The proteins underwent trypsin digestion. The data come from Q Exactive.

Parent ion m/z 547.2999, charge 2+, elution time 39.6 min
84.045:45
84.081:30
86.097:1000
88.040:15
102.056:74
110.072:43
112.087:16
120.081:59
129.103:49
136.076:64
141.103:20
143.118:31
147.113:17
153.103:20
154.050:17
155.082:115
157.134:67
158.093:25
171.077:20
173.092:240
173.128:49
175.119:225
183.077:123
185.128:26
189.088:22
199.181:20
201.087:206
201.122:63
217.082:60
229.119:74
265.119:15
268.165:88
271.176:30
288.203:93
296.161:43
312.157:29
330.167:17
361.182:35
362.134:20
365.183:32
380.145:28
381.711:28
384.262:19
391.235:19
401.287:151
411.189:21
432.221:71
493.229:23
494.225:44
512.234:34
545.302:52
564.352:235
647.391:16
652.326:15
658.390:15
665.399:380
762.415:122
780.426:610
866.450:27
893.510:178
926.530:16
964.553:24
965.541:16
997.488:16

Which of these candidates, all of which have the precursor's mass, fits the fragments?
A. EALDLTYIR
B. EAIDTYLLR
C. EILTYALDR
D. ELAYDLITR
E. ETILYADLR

EAIDTYLLR, choice B. Count the b and y ions that match: 7 for A, 9 for B, 2 for C, 3 for D and 3 for E.

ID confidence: very strong
Explained peaks: y1 +R (175.119), y2 +L (288.203), y3 +L (401.287), y4 +Y (564.352), y5 +T (665.399), y6 +D (780.426), y7 +I (893.510), y8 +A (964.553), b2 +EA (201.087), y1-NH3 (158.093), y2-NH3 (271.176), y3-NH3 (384.262), y5-H2O (647.391), y6-H2O (762.415), y6-H2O^2+ (381.711), b2-H2O (183.077), b3-H2O (296.161), b4-H2O (411.189), b5-H2O (512.234), a1 (102.056), a2 (173.092), int. AI-CO (157.134), int. AI (185.128), int. DT-CO (189.088), int. ID-CO (201.122), int. DT (217.082), int. ID (229.119), int. TY (265.119), int. IDT-H2O (312.157), int. IDT (330.167), int. DTY-H2O (362.134), int. DTY (380.145), int. IDTY (493.229), immonium E-H2O (84.045), immonium L/I (86.097), immonium D (88.040), immonium R-NH3 (112.087), immonium Y (136.076)